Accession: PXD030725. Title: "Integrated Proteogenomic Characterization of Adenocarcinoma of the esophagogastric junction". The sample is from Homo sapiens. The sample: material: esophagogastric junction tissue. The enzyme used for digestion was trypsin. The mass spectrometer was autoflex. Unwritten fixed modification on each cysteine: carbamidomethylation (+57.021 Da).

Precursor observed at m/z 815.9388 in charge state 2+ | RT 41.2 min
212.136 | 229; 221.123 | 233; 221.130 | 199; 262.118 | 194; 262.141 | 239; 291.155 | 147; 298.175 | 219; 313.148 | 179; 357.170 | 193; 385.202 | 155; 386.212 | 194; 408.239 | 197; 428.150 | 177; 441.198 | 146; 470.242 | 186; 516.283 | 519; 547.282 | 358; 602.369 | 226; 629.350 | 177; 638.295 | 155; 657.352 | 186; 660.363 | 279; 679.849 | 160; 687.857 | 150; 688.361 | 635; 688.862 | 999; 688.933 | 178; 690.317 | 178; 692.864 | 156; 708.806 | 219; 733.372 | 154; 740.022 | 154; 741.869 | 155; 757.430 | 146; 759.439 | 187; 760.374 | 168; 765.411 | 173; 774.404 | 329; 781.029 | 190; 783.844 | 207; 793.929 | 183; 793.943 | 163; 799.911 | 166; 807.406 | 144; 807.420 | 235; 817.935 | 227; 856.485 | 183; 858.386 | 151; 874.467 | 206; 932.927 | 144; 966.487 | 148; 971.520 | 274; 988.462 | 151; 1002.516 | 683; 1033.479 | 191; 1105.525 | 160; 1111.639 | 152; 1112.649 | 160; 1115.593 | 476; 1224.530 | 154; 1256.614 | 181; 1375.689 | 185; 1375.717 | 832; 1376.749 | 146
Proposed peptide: (+26.02)-TKPYIQVDIGGGQTK (prob. 0.75); alternatively something else (prob. 0.25)
Peaks accounted for:
- y13 2+ iso1, 688.862
- y13, 1375.717
- y10, 1002.516
- y13 2+, 688.361
- b4, 516.283
- y11, 1115.593
- y6, 547.282
- y7, 660.363
- b8, 971.520
- p-NH3 2+, 807.420
- y9, 874.467
- b7, 856.485
- y13-NH3 2+, 679.849
- b6, 757.430